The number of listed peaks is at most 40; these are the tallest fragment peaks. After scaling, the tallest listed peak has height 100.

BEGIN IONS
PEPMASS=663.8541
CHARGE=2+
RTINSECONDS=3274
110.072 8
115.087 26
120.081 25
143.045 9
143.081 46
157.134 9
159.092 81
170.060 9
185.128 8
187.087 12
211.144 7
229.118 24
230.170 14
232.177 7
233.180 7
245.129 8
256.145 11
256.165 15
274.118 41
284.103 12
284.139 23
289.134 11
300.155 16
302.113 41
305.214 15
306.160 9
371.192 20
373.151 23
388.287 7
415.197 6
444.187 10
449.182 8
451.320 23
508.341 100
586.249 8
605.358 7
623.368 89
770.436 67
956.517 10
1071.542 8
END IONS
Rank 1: AAIDWFDGK[TMTpro]
Posterior probability: 99%
Other contenders: none
Elemental formula: C56[13C]7H92N12[15N]2O17
Calculated monoisotopic mass: 1325.6940 Da
Error: -0.3 ppm
Matched intensity: 78%
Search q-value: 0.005
Precursor neutral mass: 1325.694 Da
Ions assigned: {"a2+": 115.087, "F immonium": 120.081, "b2+": 143.081, "AI-CO internal": 157.134, "W immonium": 159.092, "AI internal": 185.128, "ID internal": 229.118, "b3+": 256.165, "DW-CO internal": 274.118, "AID internal": 300.155, "DW internal": 302.113, "intact tag": 305.214, "b4+": 371.192, "IDW internal": 415.197, "DWF internal": 449.182, "y1+": 451.320, "y2+": 508.341, "y3-H2O+": 605.358, "y3+": 623.368, "y4+": 770.436, "y5+": 956.517, "y6+": 1071.542}

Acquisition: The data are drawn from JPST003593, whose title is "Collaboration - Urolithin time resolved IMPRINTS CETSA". The origin of the sample is Homo sapiens. Experimental condition: strain: HEK293; material: cells; fraction: 8. Proteins were subjected to digestion with trypsin. The fragmentation method was HCD, and the measurements were made on Q Exactive.